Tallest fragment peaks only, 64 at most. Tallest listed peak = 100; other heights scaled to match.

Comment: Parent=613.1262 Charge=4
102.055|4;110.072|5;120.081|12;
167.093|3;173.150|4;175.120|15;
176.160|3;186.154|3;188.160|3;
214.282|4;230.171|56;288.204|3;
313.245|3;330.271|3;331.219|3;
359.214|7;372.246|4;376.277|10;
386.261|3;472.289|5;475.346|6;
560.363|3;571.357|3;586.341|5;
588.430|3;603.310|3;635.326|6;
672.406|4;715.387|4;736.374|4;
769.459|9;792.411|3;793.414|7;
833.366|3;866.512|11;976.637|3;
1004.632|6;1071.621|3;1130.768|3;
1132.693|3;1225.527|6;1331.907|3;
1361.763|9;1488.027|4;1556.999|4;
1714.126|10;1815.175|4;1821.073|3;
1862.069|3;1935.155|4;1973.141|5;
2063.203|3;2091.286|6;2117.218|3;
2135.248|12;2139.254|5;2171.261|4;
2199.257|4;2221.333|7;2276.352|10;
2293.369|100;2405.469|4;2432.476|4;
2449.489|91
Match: [TMT6plex]-EFETPEK[TMT6plex]ANK[TMT6plex]IVK[TMT6plex]
Posterior probability: 90%
Chemical formula: C101[13C]16H193N21[15N]4O30 | Calculated monoisotopic mass: 2448.4763 Da | Precursor mass error: -0.3 ppm | Backbone bonds with an ion: 8 of 12 | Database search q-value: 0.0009 | Protein: Nucleolar protein 58 (NOP58, Q9Y2X3) | Residues: 31-43 | Measured neutral mass: 2448.476 Da | Order not fixed by the main ion series: F2-E3, P5-E6, A8-K10
Annotation:
- 102.055: imm(E)
- 120.081: imm(F)
- 230.171: tag ion
- 331.219: a1
- 359.214: b1
- 376.277: y1
- 475.346: y2
- 588.430: y3
- 635.326: b3
- 736.374: b4
- 1130.768: y6
- 1488.027: y7
- 1714.126: y9
- 1815.175: y10
- 1862.069: b10
- 2091.286: y12
- 2449.489: precursor

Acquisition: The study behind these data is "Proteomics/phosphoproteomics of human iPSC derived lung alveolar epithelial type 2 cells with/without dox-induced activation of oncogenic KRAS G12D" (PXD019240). Organism of origin: Homo sapiens. Conditions of this sample: strain: iPSC line with NKX2-1 GFP and SFTPC tdTomato reporters; material: iPSC-derived alveolar epithelial type 2 cells; genotype: doxycycline-inducible KRAS G12D in AAVS1; extract: whole proteome; tmt mix: doxycycline vs vehicle. Proteolysis: trypsin. Acquisition instrument: Q Exactive HF-X. Where isotope peaks gave a fragment's charge, it was converted to its singly charged m/z.